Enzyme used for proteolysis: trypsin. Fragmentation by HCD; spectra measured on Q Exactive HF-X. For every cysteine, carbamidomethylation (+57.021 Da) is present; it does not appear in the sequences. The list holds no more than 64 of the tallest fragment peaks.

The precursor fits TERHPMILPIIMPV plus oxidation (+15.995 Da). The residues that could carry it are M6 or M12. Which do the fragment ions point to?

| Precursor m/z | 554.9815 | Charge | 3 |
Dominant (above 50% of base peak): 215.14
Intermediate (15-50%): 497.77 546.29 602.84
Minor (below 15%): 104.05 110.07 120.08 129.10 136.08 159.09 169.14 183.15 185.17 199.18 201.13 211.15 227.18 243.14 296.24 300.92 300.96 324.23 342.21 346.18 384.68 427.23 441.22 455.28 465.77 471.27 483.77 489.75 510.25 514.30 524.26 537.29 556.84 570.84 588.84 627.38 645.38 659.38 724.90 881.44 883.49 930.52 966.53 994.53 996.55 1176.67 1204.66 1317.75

A fit to b8²⁺ at 497.77, b9²⁺ at 546.29 and b10²⁺ at 602.84 is obtained with M6 and not with M12. The location is M6: TERHPM[+15.9949]ILPIIMPV.

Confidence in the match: 99%
What each peak is: immonium M (104.05), immonium H (110.07), LP-CO internal (183.15), IL-CO internal (199.18), LP internal (211.15), y2 (215.14), IL internal (227.18), ILP internal (324.23), y3 (346.18), b6²⁺ (384.68), b7²⁺ (441.22), PM[+15.9949]IL internal (471.27), b8²⁺ (497.77), b4 (524.26), b9-H2O²⁺ (537.29), b9²⁺ (546.29), b10²⁺ (602.84), b11²⁺ (659.38), b12²⁺ (724.90), b7 (881.44), a8 (966.53), b8 (994.53), a10 (1176.67), b10 (1204.66), b11 (1317.75)